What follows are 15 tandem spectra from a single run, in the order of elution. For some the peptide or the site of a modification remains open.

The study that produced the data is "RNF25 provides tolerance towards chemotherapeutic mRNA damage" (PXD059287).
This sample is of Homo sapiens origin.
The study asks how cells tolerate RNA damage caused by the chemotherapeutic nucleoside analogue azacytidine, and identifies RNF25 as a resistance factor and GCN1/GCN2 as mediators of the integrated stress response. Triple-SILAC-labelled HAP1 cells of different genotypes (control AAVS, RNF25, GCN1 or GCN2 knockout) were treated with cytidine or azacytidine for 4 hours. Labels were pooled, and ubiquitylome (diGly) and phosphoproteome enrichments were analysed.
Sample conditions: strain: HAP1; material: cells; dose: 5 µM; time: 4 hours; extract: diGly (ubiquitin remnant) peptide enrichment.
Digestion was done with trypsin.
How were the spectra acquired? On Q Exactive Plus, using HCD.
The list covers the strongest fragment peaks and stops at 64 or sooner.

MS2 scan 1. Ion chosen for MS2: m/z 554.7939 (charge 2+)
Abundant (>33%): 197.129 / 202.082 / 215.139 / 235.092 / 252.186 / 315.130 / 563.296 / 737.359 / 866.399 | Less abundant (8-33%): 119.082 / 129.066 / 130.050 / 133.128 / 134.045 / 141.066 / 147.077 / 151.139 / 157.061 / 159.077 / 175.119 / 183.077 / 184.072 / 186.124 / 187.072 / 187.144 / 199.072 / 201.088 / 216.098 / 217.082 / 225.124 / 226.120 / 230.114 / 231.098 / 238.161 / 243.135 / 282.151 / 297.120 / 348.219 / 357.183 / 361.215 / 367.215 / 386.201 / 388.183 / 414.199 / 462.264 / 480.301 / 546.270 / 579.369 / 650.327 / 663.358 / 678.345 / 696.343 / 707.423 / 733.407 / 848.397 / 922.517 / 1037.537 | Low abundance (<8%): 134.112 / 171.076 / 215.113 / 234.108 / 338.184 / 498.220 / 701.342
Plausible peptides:
1) ADGGTQVIDTK[+4.0251] (99%)
Formula: C45H73[2H]4N13O19
Peaks accounted for: 151.14 is y1, 252.19 is y2, 367.22 is y3, 480.30 is y4, 579.37 is y5, 707.42 is y6, 922.52 is y9, 1037.54 is y10, 187.07 is b2, 133.13 is y1-H2O, 134.11 is y1-NH3, 159.08 is a2, 216.10 is a3

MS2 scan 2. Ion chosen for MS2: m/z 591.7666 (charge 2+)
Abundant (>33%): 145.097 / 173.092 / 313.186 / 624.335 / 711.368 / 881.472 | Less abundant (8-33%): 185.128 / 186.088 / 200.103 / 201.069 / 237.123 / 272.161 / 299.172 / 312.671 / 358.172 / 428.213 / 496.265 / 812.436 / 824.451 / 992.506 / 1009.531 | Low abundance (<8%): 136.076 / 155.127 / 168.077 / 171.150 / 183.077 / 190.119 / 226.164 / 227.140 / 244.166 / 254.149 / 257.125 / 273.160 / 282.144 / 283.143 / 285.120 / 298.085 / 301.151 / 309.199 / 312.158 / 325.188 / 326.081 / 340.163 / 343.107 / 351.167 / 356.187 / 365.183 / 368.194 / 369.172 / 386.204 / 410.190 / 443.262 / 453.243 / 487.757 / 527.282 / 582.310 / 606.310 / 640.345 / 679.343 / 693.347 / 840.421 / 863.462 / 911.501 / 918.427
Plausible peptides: none found

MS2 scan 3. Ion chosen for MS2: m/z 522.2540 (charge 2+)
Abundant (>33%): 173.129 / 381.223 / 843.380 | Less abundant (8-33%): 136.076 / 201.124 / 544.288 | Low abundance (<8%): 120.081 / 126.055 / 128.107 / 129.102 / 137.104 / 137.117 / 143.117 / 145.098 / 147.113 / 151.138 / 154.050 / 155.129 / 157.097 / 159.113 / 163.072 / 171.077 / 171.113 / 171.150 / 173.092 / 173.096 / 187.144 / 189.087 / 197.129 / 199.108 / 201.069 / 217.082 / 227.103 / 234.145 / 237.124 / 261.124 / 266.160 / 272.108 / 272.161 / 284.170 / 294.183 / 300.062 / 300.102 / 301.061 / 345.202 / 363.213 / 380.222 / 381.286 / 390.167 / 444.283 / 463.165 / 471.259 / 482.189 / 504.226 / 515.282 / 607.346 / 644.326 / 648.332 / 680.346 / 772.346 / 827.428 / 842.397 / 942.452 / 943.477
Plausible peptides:
1) TVAC[+125.0477]YPEK[+8.0142] (90%)
Peaks accounted for: 155.13 is y1, 284.17 is y2, 381.22 is y3, 544.29 is y4, 772.35 is y5, 843.38 is y6, 942.45 is y7, 201.12 is b2, 272.16 is b3, 137.12 is y1-H2O, 266.16 is y2-H2O, 363.21 is y3-H2O, 173.13 is a2, 143.12 is internal VA-CO, 171.11 is internal VA, 199.11 is internal PE-CO, 227.10 is internal PE, 261.12 is internal YP, 272.11 is internal AC[+125.0477]-CO, 300.10 is internal AC[+125.0477], 390.17 is internal YPE, 463.17 is internal AC[+125.0477]Y, 136.08 is imm Y

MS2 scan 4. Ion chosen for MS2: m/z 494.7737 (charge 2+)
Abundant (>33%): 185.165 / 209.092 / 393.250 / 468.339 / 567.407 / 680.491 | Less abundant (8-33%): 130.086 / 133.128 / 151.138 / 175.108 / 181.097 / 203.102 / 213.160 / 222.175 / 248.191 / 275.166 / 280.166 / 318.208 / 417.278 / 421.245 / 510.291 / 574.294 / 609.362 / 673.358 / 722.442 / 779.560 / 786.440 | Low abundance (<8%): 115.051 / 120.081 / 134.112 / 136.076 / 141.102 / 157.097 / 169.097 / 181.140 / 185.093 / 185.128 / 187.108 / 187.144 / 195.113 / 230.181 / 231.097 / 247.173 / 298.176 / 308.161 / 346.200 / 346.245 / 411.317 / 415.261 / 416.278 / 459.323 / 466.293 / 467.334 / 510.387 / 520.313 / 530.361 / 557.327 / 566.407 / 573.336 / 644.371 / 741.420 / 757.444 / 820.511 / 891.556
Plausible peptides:
1) TTLVIM[+15.9949]ER[+10.0083] (55%)
Peaks accounted for: 185.13 is y1, 574.29 is y4, 673.36 is y5, 786.44 is y6, 203.10 is b2, 415.26 is b4, 510.29 is y4-CH4SO, 609.36 is y5-CH4SO, 722.44 is y6-CH4SO, 185.09 is b2-H2O, 298.18 is b3-H2O, 175.11 is a2

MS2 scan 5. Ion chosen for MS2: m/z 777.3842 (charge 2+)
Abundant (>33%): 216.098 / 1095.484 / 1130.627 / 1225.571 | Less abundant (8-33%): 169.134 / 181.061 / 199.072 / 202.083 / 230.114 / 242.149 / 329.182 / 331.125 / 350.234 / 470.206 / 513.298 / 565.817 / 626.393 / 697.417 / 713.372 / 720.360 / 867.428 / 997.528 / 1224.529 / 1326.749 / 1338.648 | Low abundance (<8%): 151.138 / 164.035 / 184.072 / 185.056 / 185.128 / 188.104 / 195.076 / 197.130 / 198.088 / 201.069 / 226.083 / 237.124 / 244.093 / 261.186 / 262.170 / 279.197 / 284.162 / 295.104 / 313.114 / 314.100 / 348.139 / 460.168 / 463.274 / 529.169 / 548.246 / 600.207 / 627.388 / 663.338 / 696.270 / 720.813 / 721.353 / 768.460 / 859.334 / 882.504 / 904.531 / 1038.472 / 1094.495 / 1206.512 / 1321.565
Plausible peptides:
1) SQIC[+125.0477]DNAALYAQK[+4.0251] (90%)
Peaks accounted for: 151.14 is y1, 279.20 is y2, 350.23 is y3, 513.30 is y4, 697.42 is y6, 768.46 is y7, 882.50 is y8, 997.53 is y9, 1225.57 is y10, 216.10 is b2, 329.18 is b3, 261.19 is y2-H2O, 262.17 is y2-NH3, 198.09 is b2-H2O, 199.07 is b2-NH3, 188.10 is a2, 470.21 is internal QIC[+125.0477], 529.17 is internal C[+125.0477]DNA

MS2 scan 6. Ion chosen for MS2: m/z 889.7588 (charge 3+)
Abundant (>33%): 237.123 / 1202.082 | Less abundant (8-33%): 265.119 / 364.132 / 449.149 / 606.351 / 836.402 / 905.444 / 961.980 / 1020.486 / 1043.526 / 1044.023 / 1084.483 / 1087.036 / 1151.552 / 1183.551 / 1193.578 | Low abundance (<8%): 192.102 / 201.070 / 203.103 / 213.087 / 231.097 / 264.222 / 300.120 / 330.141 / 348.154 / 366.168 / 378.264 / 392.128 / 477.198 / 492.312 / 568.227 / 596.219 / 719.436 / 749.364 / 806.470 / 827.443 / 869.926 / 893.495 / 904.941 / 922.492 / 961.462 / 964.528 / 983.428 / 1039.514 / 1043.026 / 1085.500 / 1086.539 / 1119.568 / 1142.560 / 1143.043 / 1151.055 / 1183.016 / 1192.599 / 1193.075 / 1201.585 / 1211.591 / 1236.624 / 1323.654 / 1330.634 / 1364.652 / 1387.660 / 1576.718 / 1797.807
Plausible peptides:
1) TYTESYIAR[+6.0201]PDGDC[+125.0477]ASSLNGGNIK[+4.0251] (90%)
Peaks accounted for: 264.22 is y2, 378.26 is y3, 492.31 is y5, 606.35 is y6, 719.44 is y7, 806.47 is y8, 893.50 is y9, 964.53 is y10, 1192.60 is y11, 1364.65 is y13, 1576.72 is y15, 869.93 is y16++, 905.44 is y17++, 961.98 is y18++, 1043.53 is y19++, 1087.04 is y20++, 1151.55 is y21++, 1202.08 is y22++, 265.12 is b2, 366.17 is b3, 1142.56 is y21-H2O++, 1143.04 is y21-NH3++, 1193.08 is y22-H2O++, 1193.58 is y22-NH3++, 348.15 is b3-H2O, 477.20 is b4-H2O, 237.12 is a2, 203.10 is internal TE-CO, 213.09 is internal PD, 231.10 is internal TE, 1044.02 is y19++ isotope

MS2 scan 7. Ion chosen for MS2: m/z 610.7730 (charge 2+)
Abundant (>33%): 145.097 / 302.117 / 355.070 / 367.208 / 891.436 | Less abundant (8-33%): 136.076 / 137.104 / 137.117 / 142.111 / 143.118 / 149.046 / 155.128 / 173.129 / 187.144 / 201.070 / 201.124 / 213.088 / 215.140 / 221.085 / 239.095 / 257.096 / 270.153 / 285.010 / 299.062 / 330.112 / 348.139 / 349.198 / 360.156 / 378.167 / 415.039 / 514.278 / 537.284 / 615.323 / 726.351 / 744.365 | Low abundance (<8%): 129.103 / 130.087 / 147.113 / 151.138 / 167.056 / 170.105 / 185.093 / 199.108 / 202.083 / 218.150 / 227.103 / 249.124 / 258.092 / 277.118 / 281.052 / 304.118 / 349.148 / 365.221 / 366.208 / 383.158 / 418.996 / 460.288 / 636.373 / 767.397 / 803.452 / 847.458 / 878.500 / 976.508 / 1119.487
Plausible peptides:
1) TC[+125.0477]FETFPDK[+8.0142] (90%)
Peaks accounted for: 155.13 is y1, 270.15 is y2, 367.21 is y3, 514.28 is y4, 615.32 is y5, 744.37 is y6, 891.44 is y7, 1119.49 is y8, 330.11 is b2, 137.12 is y1-H2O, 349.20 is y3-H2O, 726.35 is y6-H2O, 302.12 is a2, 360.16 is internal FPD, 378.17 is internal FET

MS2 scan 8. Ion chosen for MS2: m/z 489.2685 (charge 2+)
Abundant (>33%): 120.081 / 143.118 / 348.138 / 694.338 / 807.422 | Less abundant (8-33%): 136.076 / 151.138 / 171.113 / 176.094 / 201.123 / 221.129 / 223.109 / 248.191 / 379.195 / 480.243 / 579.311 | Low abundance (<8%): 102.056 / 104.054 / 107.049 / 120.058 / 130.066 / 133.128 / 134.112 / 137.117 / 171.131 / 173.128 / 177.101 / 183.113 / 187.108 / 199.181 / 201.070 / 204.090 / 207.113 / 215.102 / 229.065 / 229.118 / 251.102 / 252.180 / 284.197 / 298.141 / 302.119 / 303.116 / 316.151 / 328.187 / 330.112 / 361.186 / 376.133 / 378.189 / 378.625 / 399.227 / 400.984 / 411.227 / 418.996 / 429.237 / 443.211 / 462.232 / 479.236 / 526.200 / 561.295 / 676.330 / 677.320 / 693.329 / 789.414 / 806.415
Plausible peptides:
1) GLLDVTC[+125.0477]K[+4.0251] (90%)
Peaks accounted for: 151.14 is y1, 379.20 is y2, 480.24 is y3, 579.31 is y4, 694.34 is y5, 807.42 is y6, 171.11 is b2, 284.20 is b3, 399.23 is b4, 133.13 is y1-H2O, 134.11 is y1-NH3, 361.19 is y2-H2O, 462.23 is y3-H2O, 561.30 is y4-H2O, 676.33 is y5-H2O, 789.41 is y6-H2O, 143.12 is a2, 173.13 is internal VT-CO, 183.11 is internal VT-H2O, 187.11 is internal DV-CO, 201.12 is internal VT, 215.10 is internal DV, 229.12 is internal LD, 298.14 is internal DVT-H2O, 302.12 is internal TC[+125.0477]-CO, 316.15 is internal DVT, 328.19 is internal LDV, 330.11 is internal TC[+125.0477], 429.24 is internal LDVT

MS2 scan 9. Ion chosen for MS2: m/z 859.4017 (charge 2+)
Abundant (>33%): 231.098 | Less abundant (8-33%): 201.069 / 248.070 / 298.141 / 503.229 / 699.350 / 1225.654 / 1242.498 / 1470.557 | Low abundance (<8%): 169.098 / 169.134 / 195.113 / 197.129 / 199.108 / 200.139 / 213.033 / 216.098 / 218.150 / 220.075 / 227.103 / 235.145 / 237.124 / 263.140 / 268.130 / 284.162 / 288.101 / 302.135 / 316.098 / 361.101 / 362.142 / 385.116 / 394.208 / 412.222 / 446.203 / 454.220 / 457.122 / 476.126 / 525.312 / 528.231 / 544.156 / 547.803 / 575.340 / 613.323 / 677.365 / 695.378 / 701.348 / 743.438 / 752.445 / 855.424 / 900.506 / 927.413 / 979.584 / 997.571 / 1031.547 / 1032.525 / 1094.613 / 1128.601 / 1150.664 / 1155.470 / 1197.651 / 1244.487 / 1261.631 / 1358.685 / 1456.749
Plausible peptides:
1) STPVSQLGSADFPEAPD (50%)
Peaks accounted for: 231.10 is y2, 302.14 is y3, 528.23 is y5, 268.13 is b3-H2O, 695.38 is b7-H2O, 216.10 is internal GSA, 284.16 is internal PVS, 298.14 is internal PEA, 412.22 is internal PVSQ

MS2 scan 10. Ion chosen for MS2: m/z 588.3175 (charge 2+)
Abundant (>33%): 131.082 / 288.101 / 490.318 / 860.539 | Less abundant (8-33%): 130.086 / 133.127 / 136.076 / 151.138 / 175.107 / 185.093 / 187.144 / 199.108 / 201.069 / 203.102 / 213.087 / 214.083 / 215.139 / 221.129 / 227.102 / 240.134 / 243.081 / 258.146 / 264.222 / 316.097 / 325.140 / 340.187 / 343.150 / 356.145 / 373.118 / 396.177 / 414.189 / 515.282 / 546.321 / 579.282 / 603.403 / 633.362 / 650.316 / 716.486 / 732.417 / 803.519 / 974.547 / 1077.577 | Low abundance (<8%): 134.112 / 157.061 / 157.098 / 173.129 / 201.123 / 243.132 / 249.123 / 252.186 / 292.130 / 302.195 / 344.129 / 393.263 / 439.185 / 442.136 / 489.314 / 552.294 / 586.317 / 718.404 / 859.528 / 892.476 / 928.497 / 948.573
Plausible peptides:
1) SC[+125.0477]GSLLPELK[+4.0251] (90%)
Peaks accounted for: 151.14 is y1, 264.22 is y2, 393.26 is y3, 490.32 is y4, 603.40 is y5, 716.49 is y6, 803.52 is y7, 860.54 is y8, 316.10 is b2, 373.12 is b3, 133.13 is y1-H2O, 134.11 is y1-NH3, 442.14 is b4-H2O, 288.10 is a2, 173.13 is internal SL-CO, 199.11 is internal PE-CO, 201.12 is internal SL, 215.14 is internal EL-CO, 227.10 is internal PE, 240.13 is internal GSL-H2O, 243.13 is internal EL, 258.15 is internal GSL, 340.19 is internal LPE

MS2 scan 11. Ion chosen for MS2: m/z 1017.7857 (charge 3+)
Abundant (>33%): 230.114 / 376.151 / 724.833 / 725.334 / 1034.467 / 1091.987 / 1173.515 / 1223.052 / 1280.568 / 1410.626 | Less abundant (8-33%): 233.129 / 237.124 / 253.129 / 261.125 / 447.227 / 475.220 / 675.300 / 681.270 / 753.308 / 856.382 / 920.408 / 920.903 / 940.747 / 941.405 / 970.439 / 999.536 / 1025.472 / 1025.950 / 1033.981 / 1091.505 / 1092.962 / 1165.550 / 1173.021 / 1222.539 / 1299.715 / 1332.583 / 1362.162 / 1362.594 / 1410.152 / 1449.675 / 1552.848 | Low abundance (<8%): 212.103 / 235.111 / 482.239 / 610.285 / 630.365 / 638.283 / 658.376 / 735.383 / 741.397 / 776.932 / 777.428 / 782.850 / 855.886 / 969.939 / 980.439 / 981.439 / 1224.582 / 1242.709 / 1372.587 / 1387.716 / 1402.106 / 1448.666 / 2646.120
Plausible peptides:
1) TQPYDVYDQ[+0.9840]VEFDVPVGSRGDC[+125.0477]YDR selected as M+2 (90%)
Peaks accounted for: 681.27 is y4, 675.30 is y11++, 1448.67 is y12, 724.83 is y12++, 855.89 is y14++, 920.41 is y15++, 969.94 is y16++, 1034.47 is y17++, 1091.99 is y18++, 1173.52 is y19++, 1223.05 is y20++, 1280.57 is y21++, 1410.63 is y23++, 940.75 is y23+++, 230.11 is b2, 1332.58 is y11-NH3, 1025.47 is y17-H2O++, 1025.95 is y17-NH3++, 1402.11 is y23-NH3++, 212.10 is b2-H2O, 233.13 is internal PY-CO, 261.13 is internal PY, 376.15 is internal PYD, 475.22 is internal PYDV, 638.28 is internal PYDVY, 725.33 is y12++ isotope, 856.38 is y14++ isotope, 920.90 is y15++ isotope, 970.44 is y16++ isotope, 1449.68 is y12 isotope

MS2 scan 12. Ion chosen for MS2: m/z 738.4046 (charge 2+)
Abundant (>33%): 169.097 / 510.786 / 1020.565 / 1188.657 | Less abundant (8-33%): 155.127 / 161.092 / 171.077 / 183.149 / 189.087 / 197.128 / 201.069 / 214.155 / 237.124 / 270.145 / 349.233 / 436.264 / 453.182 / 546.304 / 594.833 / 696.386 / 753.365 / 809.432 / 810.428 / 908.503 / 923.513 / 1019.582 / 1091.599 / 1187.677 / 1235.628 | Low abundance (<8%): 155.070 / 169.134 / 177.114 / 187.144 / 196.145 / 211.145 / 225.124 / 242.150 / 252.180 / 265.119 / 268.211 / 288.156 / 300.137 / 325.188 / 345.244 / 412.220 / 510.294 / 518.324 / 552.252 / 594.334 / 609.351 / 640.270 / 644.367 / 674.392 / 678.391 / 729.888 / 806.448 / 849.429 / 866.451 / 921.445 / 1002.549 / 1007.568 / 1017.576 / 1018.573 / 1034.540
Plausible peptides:
1) TSVPAPLNSC[+125.0477]LLK[+8.0142] (90%)
Peaks accounted for: 155.13 is y1, 268.21 is y2, 609.35 is y4, 696.39 is y5, 810.43 is y6, 923.51 is y7, 1020.57 is y8, 510.79 is y8++, 1091.60 is y9, 546.30 is y9++, 1188.66 is y10, 594.83 is y10++, 644.37 is y11++, 189.09 is b2, 288.16 is b3, 1002.55 is y8-H2O, 171.08 is b2-H2O, 270.15 is b3-H2O, 161.09 is a2, 729.89 is precursor-NH3++, 169.10 is internal PA, 169.13 is internal VP-CO, 183.15 is internal PL-CO, 197.13 is internal VP, 211.15 is internal PL, 325.19 is internal PLN, 412.22 is internal PLNS, 753.37 is internal PLNSC[+125.0477]L

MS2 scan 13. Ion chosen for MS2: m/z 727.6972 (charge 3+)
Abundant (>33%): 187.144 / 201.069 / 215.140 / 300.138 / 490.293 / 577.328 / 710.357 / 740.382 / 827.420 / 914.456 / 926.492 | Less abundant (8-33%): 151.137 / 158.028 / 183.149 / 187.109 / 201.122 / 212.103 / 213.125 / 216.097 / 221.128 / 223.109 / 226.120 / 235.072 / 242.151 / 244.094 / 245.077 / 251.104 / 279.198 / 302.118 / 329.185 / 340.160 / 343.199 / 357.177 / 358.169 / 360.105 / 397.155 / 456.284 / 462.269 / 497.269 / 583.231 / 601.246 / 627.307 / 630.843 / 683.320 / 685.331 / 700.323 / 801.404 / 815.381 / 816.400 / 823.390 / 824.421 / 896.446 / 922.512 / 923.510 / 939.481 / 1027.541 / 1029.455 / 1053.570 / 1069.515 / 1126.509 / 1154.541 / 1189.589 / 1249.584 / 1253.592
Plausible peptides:
1) TLQLDEDVLC[+125.0477]VSYSPNQK[+4.0251] (90%)
Peaks accounted for: 151.14 is y1, 279.20 is y2, 490.29 is y4, 577.33 is y5, 740.38 is y6, 827.42 is y7, 926.49 is y8, 1154.54 is y9, 215.14 is b2, 343.20 is b3, 456.28 is b4, 815.38 is b7, 914.46 is b8, 1027.54 is b9, 683.32 is b6-NH3, 896.45 is b8-H2O, 187.14 is a2, 187.11 is internal VS, 212.10 is internal PN, 223.11 is internal SY-CO, 242.15 is internal LQ, 245.08 is internal DE, 251.10 is internal SY, 340.16 is internal PNQ, 357.18 is internal QLD, 360.11 is internal DED

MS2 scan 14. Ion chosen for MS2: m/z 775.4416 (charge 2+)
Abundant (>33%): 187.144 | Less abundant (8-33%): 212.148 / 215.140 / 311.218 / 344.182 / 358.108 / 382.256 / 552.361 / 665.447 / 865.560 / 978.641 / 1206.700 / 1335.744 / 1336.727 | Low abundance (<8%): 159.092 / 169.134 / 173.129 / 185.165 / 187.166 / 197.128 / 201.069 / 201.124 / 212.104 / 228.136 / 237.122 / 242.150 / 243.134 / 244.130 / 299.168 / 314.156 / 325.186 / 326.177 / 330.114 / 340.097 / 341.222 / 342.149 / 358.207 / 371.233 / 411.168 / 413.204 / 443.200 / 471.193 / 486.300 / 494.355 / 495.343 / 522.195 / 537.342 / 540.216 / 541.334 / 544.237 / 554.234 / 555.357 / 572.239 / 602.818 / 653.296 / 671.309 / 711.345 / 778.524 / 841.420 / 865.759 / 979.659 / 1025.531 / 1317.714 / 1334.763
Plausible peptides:
1) TIEC[+125.0477]ISLIGLAVGK[+8.0142] (90%)
Peaks accounted for: 212.15 is y2, 311.22 is y3, 382.26 is y4, 495.34 is y5, 552.36 is y6, 665.45 is y7, 778.52 is y8, 865.56 is y9, 978.64 is y10, 1206.70 is y11, 1335.74 is y12, 215.14 is b2, 344.18 is b3, 572.24 is b4, 197.13 is b2-H2O, 554.23 is b4-H2O, 187.14 is a2, 173.13 is internal IS-CO, 201.12 is internal IS, 228.14 is internal AVG, 242.15 is internal GLA, 243.13 is internal IE, 314.16 is internal C[+125.0477]I-CO, 330.11 is internal EC[+125.0477]-CO, 340.10 is internal EC[+125.0477]-H2O, 341.22 is internal GLAV, 342.15 is internal C[+125.0477]I, 358.11 is internal EC[+125.0477], 471.19 is internal IEC[+125.0477]

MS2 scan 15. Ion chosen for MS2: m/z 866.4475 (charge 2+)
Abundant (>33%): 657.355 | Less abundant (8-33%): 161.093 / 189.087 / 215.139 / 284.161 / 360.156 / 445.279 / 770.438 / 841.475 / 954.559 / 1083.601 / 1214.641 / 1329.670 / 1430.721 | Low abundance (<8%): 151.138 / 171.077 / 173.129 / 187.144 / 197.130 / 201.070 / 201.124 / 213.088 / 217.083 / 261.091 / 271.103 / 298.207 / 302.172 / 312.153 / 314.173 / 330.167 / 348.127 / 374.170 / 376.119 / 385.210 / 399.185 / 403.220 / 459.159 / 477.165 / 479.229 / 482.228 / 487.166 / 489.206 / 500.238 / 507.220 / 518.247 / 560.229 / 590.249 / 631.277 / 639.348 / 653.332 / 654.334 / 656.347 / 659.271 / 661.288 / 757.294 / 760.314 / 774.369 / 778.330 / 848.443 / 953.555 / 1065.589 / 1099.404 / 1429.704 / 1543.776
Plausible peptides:
1) TSITDMELALPDFFK[+4.0251] (99%)
Formula: C79H118[2H]4N16O25S
Peaks accounted for: 151.14 is y1, 298.21 is y2, 445.28 is y3, 657.36 is y5, 770.44 is y6, 841.48 is y7, 954.56 is y8, 1083.60 is y9, 1214.64 is y10, 1329.67 is y11, 1430.72 is y12, 189.09 is b2, 302.17 is b3, 403.22 is b4, 518.25 is b5, 778.33 is b7, 639.35 is y5-H2O, 1065.59 is y9-H2O, 171.08 is b2-H2O, 284.16 is b3-H2O, 385.21 is b4-H2O, 500.24 is b5-H2O, 631.28 is b6-H2O, 760.31 is b7-H2O, 161.09 is a2, 173.13 is internal SI-CO, 187.14 is internal IT-CO, 197.13 is internal IT-H2O, 201.12 is internal SI, 213.09 is internal PD, 215.14 is internal IT, 217.08 is internal TD, 261.09 is internal ME, 312.15 is internal ITD-H2O, 314.17 is internal ELA, 330.17 is internal ITD, 360.16 is internal PDF, 376.12 is internal DME, 477.17 is internal TDME